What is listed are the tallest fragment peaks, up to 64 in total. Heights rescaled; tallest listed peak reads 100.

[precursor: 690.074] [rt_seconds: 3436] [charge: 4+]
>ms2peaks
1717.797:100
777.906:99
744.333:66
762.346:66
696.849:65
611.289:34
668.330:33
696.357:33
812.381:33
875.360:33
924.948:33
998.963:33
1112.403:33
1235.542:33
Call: QSFEGNVFMYYGLSNFYQNHRR, weak, 60%
Observed mass: 2756.267 Da
Assignments:
611.29	y9++
696.36	y11++
1717.80	y13
924.95	y14++
762.35	b7
744.33	b7-H2O

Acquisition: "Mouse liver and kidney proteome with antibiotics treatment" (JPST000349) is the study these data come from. Source organism: Mus musculus. Sample details: material: liver. Digestion was done with trypsin. Instrument used: TripleTOF 5600.